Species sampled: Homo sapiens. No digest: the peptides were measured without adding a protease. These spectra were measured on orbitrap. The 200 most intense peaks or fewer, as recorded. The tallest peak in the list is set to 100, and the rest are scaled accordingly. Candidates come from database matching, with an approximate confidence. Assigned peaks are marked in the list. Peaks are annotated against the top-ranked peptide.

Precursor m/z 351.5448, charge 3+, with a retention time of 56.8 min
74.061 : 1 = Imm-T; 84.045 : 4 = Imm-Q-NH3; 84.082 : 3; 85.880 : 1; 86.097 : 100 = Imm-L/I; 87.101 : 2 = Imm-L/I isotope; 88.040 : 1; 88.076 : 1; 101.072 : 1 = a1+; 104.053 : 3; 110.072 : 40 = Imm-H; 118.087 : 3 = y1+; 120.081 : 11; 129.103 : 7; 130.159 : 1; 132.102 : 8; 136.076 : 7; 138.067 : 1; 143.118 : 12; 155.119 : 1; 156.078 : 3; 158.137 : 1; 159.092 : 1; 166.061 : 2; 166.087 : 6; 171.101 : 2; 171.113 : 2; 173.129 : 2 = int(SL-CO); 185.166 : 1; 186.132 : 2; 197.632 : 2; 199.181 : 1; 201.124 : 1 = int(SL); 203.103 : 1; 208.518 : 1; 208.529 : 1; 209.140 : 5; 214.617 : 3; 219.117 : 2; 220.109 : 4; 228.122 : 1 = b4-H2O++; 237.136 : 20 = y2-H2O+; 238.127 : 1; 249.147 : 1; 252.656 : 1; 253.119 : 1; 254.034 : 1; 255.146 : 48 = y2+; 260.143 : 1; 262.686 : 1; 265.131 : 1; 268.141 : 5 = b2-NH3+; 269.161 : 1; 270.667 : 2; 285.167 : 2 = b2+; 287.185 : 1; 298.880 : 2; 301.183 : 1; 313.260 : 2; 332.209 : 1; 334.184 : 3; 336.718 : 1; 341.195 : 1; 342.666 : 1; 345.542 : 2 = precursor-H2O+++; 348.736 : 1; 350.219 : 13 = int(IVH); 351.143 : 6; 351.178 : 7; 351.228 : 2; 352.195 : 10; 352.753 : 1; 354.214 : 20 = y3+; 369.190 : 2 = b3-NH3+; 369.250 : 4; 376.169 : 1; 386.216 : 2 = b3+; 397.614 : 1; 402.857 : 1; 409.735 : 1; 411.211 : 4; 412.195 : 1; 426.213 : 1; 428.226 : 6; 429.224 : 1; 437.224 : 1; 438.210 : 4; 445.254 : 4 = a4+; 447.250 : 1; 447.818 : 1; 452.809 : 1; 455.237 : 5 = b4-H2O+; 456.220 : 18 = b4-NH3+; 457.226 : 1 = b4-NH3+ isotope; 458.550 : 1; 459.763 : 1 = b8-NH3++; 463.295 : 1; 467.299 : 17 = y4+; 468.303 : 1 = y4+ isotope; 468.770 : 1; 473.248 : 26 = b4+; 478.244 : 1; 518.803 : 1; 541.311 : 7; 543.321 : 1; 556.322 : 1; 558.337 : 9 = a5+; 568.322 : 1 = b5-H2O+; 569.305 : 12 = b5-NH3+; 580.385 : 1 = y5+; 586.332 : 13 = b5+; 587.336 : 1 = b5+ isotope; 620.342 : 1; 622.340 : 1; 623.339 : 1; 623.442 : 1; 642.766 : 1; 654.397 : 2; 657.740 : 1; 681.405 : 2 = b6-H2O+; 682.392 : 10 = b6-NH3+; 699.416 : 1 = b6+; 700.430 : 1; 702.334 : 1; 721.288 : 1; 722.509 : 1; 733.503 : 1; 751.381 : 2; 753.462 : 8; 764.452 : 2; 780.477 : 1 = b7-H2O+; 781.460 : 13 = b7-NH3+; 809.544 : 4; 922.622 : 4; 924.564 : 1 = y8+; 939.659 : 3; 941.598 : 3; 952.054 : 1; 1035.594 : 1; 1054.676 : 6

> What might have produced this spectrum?
QRTSLIVHV
Reliability: 99%
Lower-ranked matches: nothing close

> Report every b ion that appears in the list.
b2, b3, b4, b5 and b6.

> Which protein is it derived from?
Zinc finger protein OZF (ZNF146, Q15072), residues 195 to 203.